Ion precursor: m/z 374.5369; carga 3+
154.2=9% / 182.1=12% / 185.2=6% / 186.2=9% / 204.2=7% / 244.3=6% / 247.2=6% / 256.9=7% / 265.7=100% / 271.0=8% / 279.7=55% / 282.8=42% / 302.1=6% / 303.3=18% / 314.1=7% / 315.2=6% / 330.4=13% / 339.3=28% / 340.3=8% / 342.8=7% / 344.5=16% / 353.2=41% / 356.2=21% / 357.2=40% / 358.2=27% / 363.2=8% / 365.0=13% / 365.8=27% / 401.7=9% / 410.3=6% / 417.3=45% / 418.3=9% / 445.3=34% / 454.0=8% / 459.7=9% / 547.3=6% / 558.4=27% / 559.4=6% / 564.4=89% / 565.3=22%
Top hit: SKNDLFNVGK
Reliability: almost certain
Modified residues: none
Molecular formula: C49H80N14O16
Calculated mass: 1120.5877 Da
Organism: Clostridioides difficile
Measured neutral mass: 1120.589 Da
Residues the ladder does not order: S1-K2, N3-D4, G9-K10
Interpreted peaks:
564.4: y5
279.7: b5^2
417.3: y4
282.8: y5^2
353.2: b6^2
445.3: b4
339.3: y6^2
558.4: b5
565.3: y5 isotope
303.3: y3
344.5: b6-18^2
330.4: b3 or y6-18^2
186.2: y2-18
418.3: y4 isotope
271.0: b5-18^2
454.0: y8^2
204.2: y2
410.3: b7^2
559.4: b5 isotope
547.3: y5-17

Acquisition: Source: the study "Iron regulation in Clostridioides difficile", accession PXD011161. Species: Clostridioides difficile 050-P50-2011. Sample details: material: cells (cytoplasmic proteome); genotype: wild type; treatment: high iron; dose: 15 µM iron; time: exponential growth phase; medium: Clostridium difficile minimal medium (CDMM). The protease used was trypsin. Mass spectrometer LTQ Orbitrap Elite, fragmentation CID. The fragment scans are low resolution (about ±0.5 m/z).